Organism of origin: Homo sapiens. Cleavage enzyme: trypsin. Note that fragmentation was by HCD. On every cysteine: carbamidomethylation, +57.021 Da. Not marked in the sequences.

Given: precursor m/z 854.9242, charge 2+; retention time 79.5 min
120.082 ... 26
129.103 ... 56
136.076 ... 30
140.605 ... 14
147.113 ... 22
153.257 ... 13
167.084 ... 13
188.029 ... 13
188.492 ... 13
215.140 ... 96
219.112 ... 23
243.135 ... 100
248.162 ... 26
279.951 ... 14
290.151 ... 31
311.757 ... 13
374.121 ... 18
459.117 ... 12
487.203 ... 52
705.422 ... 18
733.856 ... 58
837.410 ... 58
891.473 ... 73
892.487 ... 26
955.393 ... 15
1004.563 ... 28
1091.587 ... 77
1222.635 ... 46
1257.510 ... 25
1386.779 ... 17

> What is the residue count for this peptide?
15 residues.

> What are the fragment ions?
129.103 y1-H2O+ | 147.113 y1+ | 215.140 a2+ | 243.135 b2+ | 248.162 y2+ | 374.121 internal-EED | 487.203 b4+ | 705.422 y6+ | 733.856 y13++ | 891.473 y8+ | 1004.563 y9+ | 1091.587 y10+ | 1222.635 y11+

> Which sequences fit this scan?
LEEDMSLADKDLTTK [99%]

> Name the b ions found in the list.
b2 and b4.